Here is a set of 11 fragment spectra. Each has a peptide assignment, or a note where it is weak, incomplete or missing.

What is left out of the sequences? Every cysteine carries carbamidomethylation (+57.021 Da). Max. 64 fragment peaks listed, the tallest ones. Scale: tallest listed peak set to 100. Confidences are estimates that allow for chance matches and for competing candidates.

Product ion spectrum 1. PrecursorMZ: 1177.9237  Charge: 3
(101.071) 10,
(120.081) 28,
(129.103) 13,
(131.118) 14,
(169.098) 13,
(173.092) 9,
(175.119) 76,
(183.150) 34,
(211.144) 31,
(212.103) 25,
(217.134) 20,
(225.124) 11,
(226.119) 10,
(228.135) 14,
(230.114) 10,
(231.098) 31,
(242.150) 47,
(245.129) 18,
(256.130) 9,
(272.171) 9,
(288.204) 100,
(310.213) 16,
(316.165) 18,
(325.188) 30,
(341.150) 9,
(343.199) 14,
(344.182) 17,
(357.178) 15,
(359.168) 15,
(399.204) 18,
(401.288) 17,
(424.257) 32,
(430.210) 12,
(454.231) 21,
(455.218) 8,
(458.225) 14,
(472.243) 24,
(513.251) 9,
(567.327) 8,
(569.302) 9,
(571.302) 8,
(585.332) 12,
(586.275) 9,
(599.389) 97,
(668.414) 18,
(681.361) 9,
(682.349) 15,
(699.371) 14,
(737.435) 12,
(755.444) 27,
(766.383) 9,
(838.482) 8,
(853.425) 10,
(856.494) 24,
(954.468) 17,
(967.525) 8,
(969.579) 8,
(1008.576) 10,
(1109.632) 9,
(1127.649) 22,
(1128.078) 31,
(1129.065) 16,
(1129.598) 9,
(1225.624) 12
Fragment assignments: no ion series assigned
Possible sequences: no reliable match

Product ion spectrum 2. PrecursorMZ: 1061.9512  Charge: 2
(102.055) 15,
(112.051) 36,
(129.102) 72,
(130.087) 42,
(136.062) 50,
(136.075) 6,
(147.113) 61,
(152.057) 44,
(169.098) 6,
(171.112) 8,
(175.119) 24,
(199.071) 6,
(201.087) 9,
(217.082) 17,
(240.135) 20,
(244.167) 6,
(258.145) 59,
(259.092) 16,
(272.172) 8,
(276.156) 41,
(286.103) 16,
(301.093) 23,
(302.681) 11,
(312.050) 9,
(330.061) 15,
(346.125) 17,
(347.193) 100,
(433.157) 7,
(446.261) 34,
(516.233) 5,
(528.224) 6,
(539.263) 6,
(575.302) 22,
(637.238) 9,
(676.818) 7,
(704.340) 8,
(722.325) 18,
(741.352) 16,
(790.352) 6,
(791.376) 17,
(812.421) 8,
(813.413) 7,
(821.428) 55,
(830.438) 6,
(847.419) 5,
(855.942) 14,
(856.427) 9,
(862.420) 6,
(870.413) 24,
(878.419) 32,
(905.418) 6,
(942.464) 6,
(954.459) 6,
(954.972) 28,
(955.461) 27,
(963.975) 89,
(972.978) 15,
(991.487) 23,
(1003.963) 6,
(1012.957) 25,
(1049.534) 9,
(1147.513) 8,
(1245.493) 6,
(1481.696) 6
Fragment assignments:
102.055: imm(E)
129.102: y1-H2O
130.087: y1-NH3
147.113: y1
171.112: int(VA)
199.071: b2-H2O
201.087: int(AE)
217.082: b2
258.145: y2-H2O
259.092: int(EE)
276.156: y2
286.103: b3-H3PO4
346.125: int(SEE)
347.193: y3
433.157: int(SSEE)
446.261: y4
539.263: b5-H3PO4
575.302: y5
637.238: b5
704.340: y6
791.376: y7
821.428: y15-H3PO4++
870.413: y15++
878.419: y8
991.487: y9
1012.957: p-H3PO4++
1147.513: b10-H3PO4
1245.493: b10
Possible sequences:
- TDS[Phospho]PRNS[Phospho]TILSSEEVAEK (60%)
- TDS[Phospho]PRNST[Phospho]ILSSEEVAEK (40%)
The fragments leave the site open.

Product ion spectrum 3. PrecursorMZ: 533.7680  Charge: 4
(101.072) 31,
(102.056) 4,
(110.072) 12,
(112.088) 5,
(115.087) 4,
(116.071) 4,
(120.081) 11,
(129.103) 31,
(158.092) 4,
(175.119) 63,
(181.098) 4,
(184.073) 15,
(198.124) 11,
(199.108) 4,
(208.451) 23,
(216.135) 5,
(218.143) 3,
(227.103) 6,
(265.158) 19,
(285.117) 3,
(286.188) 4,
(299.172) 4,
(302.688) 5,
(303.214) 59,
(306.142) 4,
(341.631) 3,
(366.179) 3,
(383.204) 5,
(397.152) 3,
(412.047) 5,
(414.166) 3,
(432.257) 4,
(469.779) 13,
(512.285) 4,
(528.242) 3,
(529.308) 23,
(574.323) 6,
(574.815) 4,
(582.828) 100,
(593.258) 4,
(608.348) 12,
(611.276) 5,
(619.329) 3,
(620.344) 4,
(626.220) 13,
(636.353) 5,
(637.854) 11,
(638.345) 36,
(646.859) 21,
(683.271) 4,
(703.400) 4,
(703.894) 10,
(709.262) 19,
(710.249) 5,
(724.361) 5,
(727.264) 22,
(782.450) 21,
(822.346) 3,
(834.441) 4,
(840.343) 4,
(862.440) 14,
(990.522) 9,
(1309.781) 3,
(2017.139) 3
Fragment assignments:
101.072: imm(Q)
102.056: imm(E)
112.088: imm(R-NH3)
158.092: y1-NH3
175.119: y1
198.124: b2-H2O
199.108: b2-NH3
216.135: b2
227.103: int(PE)
265.158: y4++
286.188: y2-NH3
299.172: b3-H3PO4
303.214: y2
383.204: int(PER)
397.152: b3
432.257: y3
469.779: y8++
512.285: y4-NH3
528.242: b5-H3PO4
529.308: y4
574.323: y10-NH3++
574.815: y10-NH3++ M+1
582.828: y10++
608.348: int(PGVPEK)
626.220: b5
636.353: int(PERPGV)
637.854: y11-H2O++
638.345: y11-NH3++
646.859: y11++
703.400: y12++
709.262: b6-H2O
710.249: b6-NH3
727.264: b6
782.450: y7
822.346: b7-H2O
840.343: b7
Possible sequences:
- KST[Phospho]NDTIQPERPGVPEKR (80%)
- KS[Phospho]TNDTIQPERPGVPEKR (20%)
The fragments leave the site open.

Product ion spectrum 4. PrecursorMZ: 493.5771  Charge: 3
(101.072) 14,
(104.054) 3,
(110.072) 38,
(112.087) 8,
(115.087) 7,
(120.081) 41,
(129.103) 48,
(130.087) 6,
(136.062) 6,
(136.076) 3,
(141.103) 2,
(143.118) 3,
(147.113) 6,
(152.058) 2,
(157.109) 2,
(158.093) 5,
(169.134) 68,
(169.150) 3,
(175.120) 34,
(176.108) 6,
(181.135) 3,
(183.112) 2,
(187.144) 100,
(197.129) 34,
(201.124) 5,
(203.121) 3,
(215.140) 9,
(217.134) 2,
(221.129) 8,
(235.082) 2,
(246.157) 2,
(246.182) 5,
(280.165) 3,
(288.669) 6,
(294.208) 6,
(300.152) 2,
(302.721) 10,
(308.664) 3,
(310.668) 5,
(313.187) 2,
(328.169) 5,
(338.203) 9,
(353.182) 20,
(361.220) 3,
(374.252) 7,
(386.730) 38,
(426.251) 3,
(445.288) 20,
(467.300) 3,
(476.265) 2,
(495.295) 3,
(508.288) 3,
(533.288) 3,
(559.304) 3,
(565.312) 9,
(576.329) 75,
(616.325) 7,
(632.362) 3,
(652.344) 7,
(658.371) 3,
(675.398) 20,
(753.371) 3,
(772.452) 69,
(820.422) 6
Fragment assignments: no ion series assigned
Possible sequences: unknown

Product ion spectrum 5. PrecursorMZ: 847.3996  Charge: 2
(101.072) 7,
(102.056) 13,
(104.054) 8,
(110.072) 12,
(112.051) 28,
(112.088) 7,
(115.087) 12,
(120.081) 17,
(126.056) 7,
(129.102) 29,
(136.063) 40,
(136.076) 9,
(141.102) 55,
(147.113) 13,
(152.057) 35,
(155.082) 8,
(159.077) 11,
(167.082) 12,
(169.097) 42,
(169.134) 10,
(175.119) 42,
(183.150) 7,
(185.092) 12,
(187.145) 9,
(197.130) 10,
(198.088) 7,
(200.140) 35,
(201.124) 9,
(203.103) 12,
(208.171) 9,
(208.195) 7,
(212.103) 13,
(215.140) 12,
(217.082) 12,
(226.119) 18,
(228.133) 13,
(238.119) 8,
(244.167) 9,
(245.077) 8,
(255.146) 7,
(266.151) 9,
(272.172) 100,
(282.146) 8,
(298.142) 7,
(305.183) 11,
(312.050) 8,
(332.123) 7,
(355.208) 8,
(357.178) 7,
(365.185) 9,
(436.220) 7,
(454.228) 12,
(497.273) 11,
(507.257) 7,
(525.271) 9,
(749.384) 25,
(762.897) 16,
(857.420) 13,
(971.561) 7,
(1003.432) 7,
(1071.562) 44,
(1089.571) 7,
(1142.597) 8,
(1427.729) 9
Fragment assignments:
112.088: imm(R-NH3)
120.081: imm(F)
141.102: a2
155.082: int(PG)
159.077: int(AS)
167.082: int(PS-H2O)
169.097: b2
175.119: y1
185.092: int(PS)
226.119: int(APG)
255.146: y2-NH3
266.151: b3
272.172: y2
282.146: int(PPS)
355.208: y3-H3PO4
357.178: int(PSTA)
436.220: b5-H2O
454.228: b5
497.273: a6
507.257: b6-H2O
525.271: b6
762.897: y16-H3PO4++
1071.562: y11-H3PO4
1142.597: y12-H3PO4
1427.729: y15-H3PO4
Possible sequences:
- APPSTAPGASASFVT[Phospho]PR (40%)
- APPSTAPGASAS[Phospho]FVTPR (30%)
- APPSTAPGAS[Phospho]ASFVTPR (25%)
The fragments leave the site open.

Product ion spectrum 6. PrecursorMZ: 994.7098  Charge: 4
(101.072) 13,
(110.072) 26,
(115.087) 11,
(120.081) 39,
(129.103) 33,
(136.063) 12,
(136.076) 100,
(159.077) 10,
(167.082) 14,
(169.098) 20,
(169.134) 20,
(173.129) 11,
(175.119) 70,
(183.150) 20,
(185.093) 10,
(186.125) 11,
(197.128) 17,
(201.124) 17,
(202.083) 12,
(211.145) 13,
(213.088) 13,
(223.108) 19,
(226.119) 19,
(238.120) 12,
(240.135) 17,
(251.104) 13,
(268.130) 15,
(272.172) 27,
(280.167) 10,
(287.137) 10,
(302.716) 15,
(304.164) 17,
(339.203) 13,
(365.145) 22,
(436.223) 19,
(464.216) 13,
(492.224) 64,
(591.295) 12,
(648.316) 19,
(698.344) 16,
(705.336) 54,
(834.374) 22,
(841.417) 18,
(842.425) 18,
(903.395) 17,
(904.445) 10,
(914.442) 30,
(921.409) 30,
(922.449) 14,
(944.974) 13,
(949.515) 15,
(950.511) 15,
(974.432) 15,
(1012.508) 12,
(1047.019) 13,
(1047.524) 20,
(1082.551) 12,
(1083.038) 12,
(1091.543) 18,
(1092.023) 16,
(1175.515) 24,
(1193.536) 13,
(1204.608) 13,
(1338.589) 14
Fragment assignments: no ion series assigned
Possible sequences: no reliable match

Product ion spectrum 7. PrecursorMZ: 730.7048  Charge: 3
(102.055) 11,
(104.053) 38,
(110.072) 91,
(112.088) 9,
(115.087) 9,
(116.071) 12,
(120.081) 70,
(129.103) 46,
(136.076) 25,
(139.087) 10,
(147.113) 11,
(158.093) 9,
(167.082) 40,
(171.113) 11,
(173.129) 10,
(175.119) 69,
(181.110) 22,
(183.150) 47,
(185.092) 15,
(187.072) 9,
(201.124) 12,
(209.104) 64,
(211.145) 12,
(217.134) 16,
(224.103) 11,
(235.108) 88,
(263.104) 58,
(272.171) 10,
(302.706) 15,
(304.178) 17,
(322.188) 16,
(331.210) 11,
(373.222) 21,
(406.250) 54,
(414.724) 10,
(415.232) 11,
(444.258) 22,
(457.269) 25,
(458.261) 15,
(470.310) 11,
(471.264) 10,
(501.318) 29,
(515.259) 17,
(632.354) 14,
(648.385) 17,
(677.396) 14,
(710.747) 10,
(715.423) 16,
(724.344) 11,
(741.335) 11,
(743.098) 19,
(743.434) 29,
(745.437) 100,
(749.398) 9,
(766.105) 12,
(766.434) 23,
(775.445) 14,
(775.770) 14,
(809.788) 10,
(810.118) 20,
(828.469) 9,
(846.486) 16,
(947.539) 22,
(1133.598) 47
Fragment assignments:
102.055: imm(E)
110.072: imm(H)
112.088: imm(R-NH3)
120.081: imm(F)
158.093: y1-NH3
171.113: int(IG)
175.119: y1
181.110: a2
183.150: int(PI-CO)
187.072: int(GE)
209.104: b2
211.145: int(PI)
217.134: b4-NH3++
304.178: b3-H2O
322.188: b3
331.210: y3
373.222: y7++
415.232: y8-NH3++
501.318: y5
648.385: y6
745.437: y7
749.398: b7-H3PO4
828.469: y8-H2O
846.486: y8
947.539: y9
1133.598: y11
Possible sequences:
- HAIKETS[Phospho]PIGETTPFGIVGR (80%)
- HAIKET[Phospho]SPIGETTPFGIVGR (15%)
The fragments leave the site open.

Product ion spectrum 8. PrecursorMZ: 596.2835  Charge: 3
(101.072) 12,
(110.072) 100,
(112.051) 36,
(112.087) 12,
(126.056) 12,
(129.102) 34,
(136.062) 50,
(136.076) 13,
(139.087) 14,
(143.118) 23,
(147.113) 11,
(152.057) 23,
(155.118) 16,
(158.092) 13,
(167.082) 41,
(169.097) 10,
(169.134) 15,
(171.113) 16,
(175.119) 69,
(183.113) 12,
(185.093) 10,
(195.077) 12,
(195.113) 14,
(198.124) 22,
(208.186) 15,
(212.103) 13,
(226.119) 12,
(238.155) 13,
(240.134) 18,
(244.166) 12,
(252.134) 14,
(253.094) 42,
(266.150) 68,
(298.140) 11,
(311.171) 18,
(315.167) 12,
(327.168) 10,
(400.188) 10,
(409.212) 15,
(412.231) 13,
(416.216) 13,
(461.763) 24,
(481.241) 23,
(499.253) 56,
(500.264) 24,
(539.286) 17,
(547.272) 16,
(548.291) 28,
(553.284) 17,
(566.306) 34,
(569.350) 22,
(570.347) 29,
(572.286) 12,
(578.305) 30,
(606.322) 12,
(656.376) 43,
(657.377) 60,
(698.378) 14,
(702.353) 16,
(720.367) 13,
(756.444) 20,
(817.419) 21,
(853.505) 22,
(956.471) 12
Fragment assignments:
101.072: imm(Q)
112.087: imm(R-NH3)
136.076: imm(Y)
158.092: y1-NH3
175.119: y1
183.113: b2-H3PO4
253.094: a2
311.171: b3-H3PO4
409.212: y7++
539.286: b5-H3PO4
606.322: y5
702.353: b6-H3PO4
720.367: y6
817.419: y7
Possible sequences:
- T[Phospho]VQVEYVAPNTTTQR (98%)
Mods: phosphorylation on T1 | Chemical formula: C73H120N21O29P

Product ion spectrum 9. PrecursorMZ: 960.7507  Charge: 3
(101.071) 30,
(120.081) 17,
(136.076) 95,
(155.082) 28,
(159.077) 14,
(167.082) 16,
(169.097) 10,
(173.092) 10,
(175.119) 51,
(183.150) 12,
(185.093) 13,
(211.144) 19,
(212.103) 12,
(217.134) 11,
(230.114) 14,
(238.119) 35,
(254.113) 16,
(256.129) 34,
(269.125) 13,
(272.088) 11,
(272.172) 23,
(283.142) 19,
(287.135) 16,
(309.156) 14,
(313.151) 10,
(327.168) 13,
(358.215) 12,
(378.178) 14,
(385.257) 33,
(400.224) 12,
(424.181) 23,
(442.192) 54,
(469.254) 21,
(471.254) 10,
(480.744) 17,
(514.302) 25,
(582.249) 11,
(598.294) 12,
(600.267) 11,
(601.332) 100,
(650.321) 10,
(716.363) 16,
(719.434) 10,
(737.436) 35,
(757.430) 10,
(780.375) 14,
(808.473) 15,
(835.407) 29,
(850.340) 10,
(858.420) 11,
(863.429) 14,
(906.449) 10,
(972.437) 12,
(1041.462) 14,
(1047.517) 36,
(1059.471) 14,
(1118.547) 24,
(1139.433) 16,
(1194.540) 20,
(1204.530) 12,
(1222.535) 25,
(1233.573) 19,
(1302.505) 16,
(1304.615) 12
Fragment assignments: no ion series assigned
Possible sequences: none found

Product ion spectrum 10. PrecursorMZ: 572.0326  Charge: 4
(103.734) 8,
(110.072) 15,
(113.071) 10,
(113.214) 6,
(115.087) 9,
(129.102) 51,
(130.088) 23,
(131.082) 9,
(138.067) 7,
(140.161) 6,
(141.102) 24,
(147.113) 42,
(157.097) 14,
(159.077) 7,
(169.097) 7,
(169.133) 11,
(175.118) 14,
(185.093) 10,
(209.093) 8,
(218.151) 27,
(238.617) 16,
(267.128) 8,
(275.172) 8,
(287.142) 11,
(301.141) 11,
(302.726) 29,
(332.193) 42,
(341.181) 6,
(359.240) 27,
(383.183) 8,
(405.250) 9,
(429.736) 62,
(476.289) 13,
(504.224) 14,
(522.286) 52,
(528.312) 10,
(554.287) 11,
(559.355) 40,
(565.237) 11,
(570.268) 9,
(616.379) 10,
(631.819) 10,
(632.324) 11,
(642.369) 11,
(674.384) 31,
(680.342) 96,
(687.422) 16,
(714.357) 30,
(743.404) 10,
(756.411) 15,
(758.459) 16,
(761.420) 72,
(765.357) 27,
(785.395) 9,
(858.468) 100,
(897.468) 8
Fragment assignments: no ion series assigned
Possible sequences: not identified

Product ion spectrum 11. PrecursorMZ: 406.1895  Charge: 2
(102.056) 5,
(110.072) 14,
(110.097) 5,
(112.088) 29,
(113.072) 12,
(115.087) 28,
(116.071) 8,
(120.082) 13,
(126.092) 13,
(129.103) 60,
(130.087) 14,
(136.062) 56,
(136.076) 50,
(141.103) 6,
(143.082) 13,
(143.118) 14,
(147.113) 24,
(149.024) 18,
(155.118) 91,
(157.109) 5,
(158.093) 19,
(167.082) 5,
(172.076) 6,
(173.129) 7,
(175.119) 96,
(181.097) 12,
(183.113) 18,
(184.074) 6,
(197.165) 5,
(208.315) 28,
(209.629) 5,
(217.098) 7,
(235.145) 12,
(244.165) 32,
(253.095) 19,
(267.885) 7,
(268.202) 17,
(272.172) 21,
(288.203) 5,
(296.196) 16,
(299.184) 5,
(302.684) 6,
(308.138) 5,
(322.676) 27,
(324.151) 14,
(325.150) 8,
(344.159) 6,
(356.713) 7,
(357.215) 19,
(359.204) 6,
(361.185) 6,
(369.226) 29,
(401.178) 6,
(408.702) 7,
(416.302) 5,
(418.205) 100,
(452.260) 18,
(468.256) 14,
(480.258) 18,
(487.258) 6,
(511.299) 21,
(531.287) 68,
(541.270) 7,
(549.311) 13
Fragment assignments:
102.056: imm(E)
112.088: imm(R-NH3)
157.109: y1-H2O
158.093: y1-NH3
175.119: y1
183.113: b2-H3PO4
253.095: a2
296.196: b3-H3PO4
344.159: y3-NH3
357.215: p-H3PO4++
361.185: y3
401.178: y4-NH3
418.205: y4
531.287: y5
Possible sequences:
- S[Phospho]IIGGER (99%)
Mods: phosphorylation on S1 | Chemical formula: C30H55N10O14P

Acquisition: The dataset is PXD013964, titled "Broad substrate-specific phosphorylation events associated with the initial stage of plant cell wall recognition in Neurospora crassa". Organism: Neurospora crassa. Measured on Q Exactive.